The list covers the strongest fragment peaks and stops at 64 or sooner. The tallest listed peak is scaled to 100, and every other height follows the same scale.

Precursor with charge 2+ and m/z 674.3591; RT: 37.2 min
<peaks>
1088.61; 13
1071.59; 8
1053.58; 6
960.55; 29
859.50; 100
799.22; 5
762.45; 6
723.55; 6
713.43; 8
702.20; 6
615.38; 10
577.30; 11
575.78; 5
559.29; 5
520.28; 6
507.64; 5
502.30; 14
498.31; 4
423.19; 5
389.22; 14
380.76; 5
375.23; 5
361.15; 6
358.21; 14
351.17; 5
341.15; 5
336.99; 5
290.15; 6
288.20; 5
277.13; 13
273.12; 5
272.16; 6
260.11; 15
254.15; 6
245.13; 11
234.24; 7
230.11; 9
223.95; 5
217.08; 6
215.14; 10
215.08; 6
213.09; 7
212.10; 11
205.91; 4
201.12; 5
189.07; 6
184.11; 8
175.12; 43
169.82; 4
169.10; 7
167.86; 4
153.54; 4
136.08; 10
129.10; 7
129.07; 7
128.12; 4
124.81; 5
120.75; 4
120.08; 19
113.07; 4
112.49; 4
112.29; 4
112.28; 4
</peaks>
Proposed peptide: AGMQTPFLIVDR (99%)
Chemical formula: C60H98N16O17S
Calculated monoisotopic mass: 1346.7017 Da
Precursor error: +1.5 ppm
Cleavages seen: 10 of 11
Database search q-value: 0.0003
Observed mass: 1346.704 Da
Stretches of unproven order: A1-G2
Matched peaks:
175.12 → y1
290.15 → y2
389.22 → y3
502.30 → y4
615.38 → y5
762.45 → y6
859.50 → y7
960.55 → y8
1088.61 → y9
129.07 → b2
260.11 → b3
273.12 → y2-NH3
1071.59 → y9-NH3
189.07 → GM internal
212.10 → QT-H2O internal
230.11 → QT internal
245.13 → PF internal
358.21 → PFL internal
361.15 → MQT internal
120.08 → imm. F

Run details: Digestion: trypsin. Data were collected on Q Exactive.